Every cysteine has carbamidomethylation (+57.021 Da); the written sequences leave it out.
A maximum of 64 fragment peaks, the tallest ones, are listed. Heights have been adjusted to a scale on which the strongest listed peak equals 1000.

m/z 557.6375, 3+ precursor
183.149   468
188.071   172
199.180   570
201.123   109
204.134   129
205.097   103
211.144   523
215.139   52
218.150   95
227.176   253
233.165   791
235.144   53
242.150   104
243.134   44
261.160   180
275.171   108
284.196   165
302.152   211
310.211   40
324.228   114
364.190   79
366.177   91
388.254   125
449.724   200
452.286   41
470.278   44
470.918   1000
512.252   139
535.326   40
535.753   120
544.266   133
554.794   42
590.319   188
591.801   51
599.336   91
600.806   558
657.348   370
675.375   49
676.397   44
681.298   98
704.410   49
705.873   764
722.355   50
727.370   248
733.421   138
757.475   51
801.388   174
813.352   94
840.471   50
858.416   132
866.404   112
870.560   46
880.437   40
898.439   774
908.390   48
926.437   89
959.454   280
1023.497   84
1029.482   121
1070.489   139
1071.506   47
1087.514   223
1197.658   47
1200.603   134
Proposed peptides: {"LFPLIQTMHSN(deam)LAGK": "confident"}
Modified residues: deamidation on N11 | Molecular formula: C76H123N19O21S | Error: +2.7 ppm | Explained intensity: 67% | Source protein: Polyadenylate-binding protein 4 (PABPC4, Q13310) | Order not shown by the fragments: L1-F2, S10-N11, G14-K15
Peaks accounted for:
183.15 → internal PL-CO
199.18 → internal LI-CO
204.13 → y2
211.14 → internal PL
227.18 → internal LI
233.17 → a2
242.15 → internal IQ
261.16 → b2
275.17 → y3
324.23 → internal PLI
364.19 → y7++
388.25 → y4
452.29 → internal PLIQ
470.92 → y13+++
535.75 → y10-NH3++
544.27 → y10++
590.32 → y6
591.80 → y11-H2O++
600.81 → y11++
657.35 → y12++
705.87 → y13++
727.37 → y7
858.42 → y8
959.45 → y9
1070.49 → y10-NH3
1087.51 → y10
1200.60 → y11

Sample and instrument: Sample source (organism): Homo sapiens. Sample details: run type: fraction series; material: cell lysate tryptic digest; method: 2D SCX-RP UHPLC-MS/MS, long gradients; fraction: SCX 100 mM salt step. Proteins were digested with trypsin. Precursors were fragmented using HCD.